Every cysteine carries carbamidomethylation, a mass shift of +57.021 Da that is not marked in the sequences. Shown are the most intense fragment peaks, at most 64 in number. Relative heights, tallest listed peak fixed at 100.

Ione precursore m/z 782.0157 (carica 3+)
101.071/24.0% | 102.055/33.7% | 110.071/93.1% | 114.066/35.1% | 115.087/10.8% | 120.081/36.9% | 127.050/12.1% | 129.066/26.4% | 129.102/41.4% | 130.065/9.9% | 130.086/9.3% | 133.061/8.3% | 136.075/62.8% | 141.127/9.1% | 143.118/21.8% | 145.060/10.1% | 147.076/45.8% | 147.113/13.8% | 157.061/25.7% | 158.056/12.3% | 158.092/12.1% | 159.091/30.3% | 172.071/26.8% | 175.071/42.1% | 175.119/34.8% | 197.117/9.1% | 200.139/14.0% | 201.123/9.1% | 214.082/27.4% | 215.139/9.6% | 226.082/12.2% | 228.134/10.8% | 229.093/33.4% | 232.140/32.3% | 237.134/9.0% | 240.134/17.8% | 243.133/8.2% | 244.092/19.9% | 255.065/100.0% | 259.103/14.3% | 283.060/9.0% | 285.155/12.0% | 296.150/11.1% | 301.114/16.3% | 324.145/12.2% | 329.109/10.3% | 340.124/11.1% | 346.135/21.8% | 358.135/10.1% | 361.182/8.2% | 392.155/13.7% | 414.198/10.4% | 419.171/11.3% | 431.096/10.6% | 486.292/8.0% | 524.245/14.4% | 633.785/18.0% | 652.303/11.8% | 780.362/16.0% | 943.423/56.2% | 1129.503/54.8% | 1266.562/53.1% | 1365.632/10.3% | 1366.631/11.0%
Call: SSGNIENNYVHWYQQYEGR
Reliability: 99%
Modifications: none
Chemical formula: C103H142N30O34
Calculated mass: 2343.0305 Da
Mass error: -2.2 ppm
Backbone bonds with an ion: 12 of 18
Measured neutral mass: 2343.025 Da
Specificity: one end was not made by the enzyme
Peak assignments:
- 101.071: Q immonium
- 102.055: E immonium
- 110.071: H immonium
- 127.050: SG-H2O internal
- 136.075: Y immonium
- 145.060: SG internal
- 147.076: a2
- 157.061: b2-H2O
- 158.092: y1-NH3
- 159.091: W immonium
- 172.071: GN internal
- 175.071: b2
- 175.119: y1
- 200.139: NI-CO internal
- 214.082: b3-H2O
- 215.139: IE-CO internal
- 226.082: EN-H2O internal
- 228.134: NI internal
- 229.093: NN internal
- 232.140: y2
- 237.134: VH internal
- 243.133: IE internal
- 244.092: EN internal
- 259.103: SGN internal
- 285.155: GNI internal
- 296.150: HW-CO internal
- 324.145: HW internal
- 329.109: b4-NH3
- 340.124: ENN-H2O internal
- 346.135: b4
- 358.135: ENN internal
- 361.182: y3
- 392.155: NNY internal
- 414.198: GNIE internal
- 524.245: y4
- 633.785: y9²⁺
- 652.303: y5
- 780.362: y6
- 943.423: y7
- 1129.503: y8
- 1266.562: y9
- 1365.632: y10
- 1366.631: y10 13C

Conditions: The sample was taken from Rattus norvegicus. Sample conditions: method: nanoLC-MS/MS, data-dependent acquisition, label-free. Protease for the digest: trypsin.